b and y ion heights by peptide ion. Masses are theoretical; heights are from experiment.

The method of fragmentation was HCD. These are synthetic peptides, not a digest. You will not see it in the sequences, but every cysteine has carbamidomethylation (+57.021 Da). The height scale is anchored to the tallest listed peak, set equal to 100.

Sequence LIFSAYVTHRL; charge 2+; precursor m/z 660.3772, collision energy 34
132.102 3 y1
227.175 49 b2
288.203 7 y2
374.244 6 b3
394.724 3 y6++
425.262 10 y3
430.243 6 y7++
461.276 3 b4
473.759 10 y8++
526.310 34 y4
532.313 2 b5
547.293 21 y9++
594.830 1 b10++
603.835 6 y10++
625.378 32 y5
788.441 51 y6
859.478 34 y7
946.510 63 y8
1093.579 100 y9
1206.663 5 y10

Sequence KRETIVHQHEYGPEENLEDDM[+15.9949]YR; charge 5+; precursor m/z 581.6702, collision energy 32
175.119 31 y1
300.626 3 y4++
314.692 2 b5++
338.182 16 y2
358.139 2 y5++
414.246 2 b3
420.227 8 b10+++
432.756 8 b7++
474.581 5 b11+++
485.218 12 y3
493.588 53 b12+++
496.785 6 b8++
525.939 23 b13+++
565.315 23 b9++
568.953 59 b14+++
600.245 14 y4
611.967 44 b15+++
628.378 3 b5
629.836 34 b10++
649.982 27 b16+++
687.676 5 b17+++
711.368 30 b11++
715.272 64 y5
727.446 6 b6
739.879 100 b12++
844.314 34 y6
852.926 44 b14++
917.448 36 b15++
974.469 16 b16++
992.564 5 b8

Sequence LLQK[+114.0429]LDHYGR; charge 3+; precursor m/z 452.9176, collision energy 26
175.119 2 y1
227.175 27 b2
232.140 7 y2
266.635 7 y4++
324.148 4 y5++
355.234 3 b3
380.690 7 y6++
395.204 12 y3
501.759 50 y7++
532.263 9 y4
565.789 100 y8++
597.372 2 b4
622.331 81 y9++
647.290 8 y5
760.374 8 y6
1002.512 3 y7